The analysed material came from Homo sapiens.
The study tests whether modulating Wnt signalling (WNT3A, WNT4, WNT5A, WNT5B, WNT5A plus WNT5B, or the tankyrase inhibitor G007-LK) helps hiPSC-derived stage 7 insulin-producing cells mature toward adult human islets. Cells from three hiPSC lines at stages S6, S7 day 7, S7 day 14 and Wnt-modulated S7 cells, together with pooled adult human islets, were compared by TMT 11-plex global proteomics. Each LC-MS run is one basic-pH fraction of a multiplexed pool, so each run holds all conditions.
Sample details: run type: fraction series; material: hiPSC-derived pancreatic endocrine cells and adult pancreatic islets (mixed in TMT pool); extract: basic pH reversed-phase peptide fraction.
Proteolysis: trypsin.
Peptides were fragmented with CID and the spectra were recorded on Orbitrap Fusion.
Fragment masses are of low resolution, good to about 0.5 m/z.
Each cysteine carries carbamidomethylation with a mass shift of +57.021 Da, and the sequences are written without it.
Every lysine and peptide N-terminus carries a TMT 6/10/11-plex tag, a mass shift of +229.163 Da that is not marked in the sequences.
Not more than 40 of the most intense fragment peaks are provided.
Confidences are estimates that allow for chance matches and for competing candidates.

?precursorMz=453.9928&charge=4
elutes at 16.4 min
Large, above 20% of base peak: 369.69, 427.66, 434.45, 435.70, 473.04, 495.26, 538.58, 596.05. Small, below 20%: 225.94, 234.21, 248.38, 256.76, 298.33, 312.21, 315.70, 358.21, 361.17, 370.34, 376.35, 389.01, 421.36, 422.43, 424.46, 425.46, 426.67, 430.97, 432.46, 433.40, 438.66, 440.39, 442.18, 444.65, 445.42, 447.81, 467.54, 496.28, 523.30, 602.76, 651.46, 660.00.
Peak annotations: b3++ or y3-NH3 at 312.21; y9+++ at 315.70; b1 at 358.21; b4++ at 369.69; y7++ at 389.01; y8++ at 424.46; b5++ at 435.70; y12+++ at 440.39; y9++ at 473.04; b2 at 495.26; b2 iso1 at 496.28; y5 at 523.30; y10++ at 538.58; y11++ at 596.05; y12++ at 660.00
Candidate peptides:
* QHQDMPAPRPPGPR, 99%
Precursor mass error: +0.3 ppm
Matched intensity: 61%
Backbone bonds with an ion: 8 of 13
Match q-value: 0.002
Organism: Homo sapiens